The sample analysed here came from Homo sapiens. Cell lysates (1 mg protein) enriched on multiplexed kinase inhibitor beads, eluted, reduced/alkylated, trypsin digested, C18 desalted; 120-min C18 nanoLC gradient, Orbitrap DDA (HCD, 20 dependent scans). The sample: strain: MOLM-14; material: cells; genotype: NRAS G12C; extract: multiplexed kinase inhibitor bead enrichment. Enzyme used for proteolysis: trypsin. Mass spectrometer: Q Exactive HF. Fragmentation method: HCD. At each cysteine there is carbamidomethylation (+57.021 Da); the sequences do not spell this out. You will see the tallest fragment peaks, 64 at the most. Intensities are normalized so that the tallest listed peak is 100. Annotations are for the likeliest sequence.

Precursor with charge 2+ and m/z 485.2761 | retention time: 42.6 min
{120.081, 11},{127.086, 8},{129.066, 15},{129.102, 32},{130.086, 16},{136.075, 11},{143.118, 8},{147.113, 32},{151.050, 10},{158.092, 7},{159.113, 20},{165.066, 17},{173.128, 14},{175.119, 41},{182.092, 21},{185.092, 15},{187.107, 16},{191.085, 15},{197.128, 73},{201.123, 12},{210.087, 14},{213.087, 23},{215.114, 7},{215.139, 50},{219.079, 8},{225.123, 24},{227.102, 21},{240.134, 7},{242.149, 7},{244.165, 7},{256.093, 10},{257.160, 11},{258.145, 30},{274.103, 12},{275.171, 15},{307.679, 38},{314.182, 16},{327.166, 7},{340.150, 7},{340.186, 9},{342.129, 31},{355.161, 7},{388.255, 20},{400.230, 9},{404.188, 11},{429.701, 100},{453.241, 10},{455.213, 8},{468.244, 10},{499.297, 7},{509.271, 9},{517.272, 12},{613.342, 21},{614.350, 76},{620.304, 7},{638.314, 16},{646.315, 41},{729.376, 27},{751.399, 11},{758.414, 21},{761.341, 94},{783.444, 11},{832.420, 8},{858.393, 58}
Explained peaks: 175.12 y1 +R; 400.23 y4 +APG; 499.30 y5 +V; 613.34 y6 +N; 783.44 y8 +AV; 187.11 b2 +SV; 258.15 b3 +A; 158.09 y1-17; 215.11 y2-17; 240.13 b3-18; 453.24 b5-18; 159.11 a2
Ranked matches:
* SVAVNVAPGR 0.85
* another sequence or form 0.15
Chemical formula: C41H72N14O13
Calculated mass: 968.5403 Da
Precursor error: -2.8 ppm
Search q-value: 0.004
Protein's organism: Homo sapiens
Precursor neutral mass: 968.538 Da